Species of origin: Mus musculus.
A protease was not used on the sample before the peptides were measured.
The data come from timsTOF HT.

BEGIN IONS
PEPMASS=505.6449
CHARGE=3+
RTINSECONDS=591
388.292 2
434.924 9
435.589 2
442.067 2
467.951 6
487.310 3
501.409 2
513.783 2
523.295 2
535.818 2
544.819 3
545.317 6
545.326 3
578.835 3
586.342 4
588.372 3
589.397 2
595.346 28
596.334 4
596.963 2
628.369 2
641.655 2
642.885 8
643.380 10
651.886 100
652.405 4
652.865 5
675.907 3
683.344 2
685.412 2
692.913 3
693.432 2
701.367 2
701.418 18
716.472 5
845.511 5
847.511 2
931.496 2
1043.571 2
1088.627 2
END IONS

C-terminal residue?
K, lysine.

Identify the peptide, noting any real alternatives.
LVITDKEKAEKLK 99%

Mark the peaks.
y3+	388.292
y5+	588.372
y6+	716.472
y7+	845.511
y8++	487.310
y9+	1088.627
y9++	544.819
y10++	595.346
y11++	651.886
y11+++	434.924
y12++	701.418
y12+++	467.951
b11++	628.369
y9-H2O++	535.818
y10-H2O++	586.342
y11-H2O++	642.885
y11-NH3++	643.380
y12-NH3++	692.913
b6-H2O+	652.405
b12-H2O++	675.907
y9++ M+1	545.326